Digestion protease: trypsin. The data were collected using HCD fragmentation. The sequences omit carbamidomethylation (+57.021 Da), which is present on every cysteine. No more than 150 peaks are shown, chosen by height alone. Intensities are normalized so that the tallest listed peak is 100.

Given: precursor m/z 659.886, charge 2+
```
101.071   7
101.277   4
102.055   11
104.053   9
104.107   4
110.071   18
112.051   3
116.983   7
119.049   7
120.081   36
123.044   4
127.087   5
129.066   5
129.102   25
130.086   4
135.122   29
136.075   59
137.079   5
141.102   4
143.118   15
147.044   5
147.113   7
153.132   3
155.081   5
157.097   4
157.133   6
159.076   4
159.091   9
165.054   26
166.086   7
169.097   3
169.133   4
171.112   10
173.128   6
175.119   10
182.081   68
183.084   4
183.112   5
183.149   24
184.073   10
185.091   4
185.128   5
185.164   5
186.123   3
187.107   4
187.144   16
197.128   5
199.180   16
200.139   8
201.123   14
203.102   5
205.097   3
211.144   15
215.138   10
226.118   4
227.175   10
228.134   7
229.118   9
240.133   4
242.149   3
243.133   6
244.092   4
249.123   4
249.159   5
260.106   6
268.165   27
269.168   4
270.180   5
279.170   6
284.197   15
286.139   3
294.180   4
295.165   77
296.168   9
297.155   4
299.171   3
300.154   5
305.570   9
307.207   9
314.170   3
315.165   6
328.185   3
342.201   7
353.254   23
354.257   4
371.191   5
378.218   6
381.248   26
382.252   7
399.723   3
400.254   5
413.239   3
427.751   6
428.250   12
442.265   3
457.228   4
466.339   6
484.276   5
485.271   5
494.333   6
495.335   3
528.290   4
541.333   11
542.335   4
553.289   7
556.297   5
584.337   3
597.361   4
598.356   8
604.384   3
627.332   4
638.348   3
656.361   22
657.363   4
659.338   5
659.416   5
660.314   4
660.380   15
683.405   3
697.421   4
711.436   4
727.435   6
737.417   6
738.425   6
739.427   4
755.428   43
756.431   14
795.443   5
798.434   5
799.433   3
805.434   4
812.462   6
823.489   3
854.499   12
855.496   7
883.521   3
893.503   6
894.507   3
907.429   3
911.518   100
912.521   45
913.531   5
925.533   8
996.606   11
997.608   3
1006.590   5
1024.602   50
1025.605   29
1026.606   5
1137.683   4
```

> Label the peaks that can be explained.
ion	m/z
y1+	182.081
y2+	295.165
b2+	200.139
b3+	315.165
b4+	428.250
b5+	541.333
b6+	656.361
b7+	755.428
b7++	378.218
b8+	854.499
b8++	427.751
b9+	911.518
b10+	1024.602
b11+	1137.683
b2-NH3+	183.112
b3-H2O+	297.155
b6-H2O+	638.348
b7-H2O+	737.417
b9-H2O+	893.503
b10-H2O+	1006.590
a4+	400.254
a7+	727.435
a9+	883.521
a10+	996.606
VG-CO internal	129.102
GI-CO internal	143.118
VG internal	157.097
GI internal	171.112
IL-CO internal	199.180
DI-CO internal	201.123
IL internal	227.175
DI internal	229.118
VGI internal	270.180
GIL internal	284.197
ADI internal	300.154
DVV internal	314.170
LDV internal	328.185
DIL internal	342.201
DVVG internal	371.191
ADIL internal	413.239
DILD internal	457.228
imm. Y	136.075
imm. Y iso1	137.079
y1+ iso1	183.084
y2+ iso1	296.168
b5+ iso1	542.335
b6+ iso1	657.363
b7+ iso1	756.431
b8+ iso1	855.496
b9-H2O+ iso1	894.507
b9+ iso1	912.521
b9+ iso2	913.531
a10+ iso1	997.608
b10+ iso1	1025.605
b10+ iso2	1026.606

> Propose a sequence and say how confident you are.
1. KADILDVVGILY: confident, 99%

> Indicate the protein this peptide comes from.
Laminin subunit alpha-2 (Lama2, Q60675), residues 2871 to 2882.

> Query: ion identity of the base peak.
m/z 911.518 is identified as b9+, representing the first 9 residues (KADILDVVG), charge 1+.

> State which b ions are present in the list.
b2, b3, b4, b5, b6, b7, b8, b9, b10 and b11.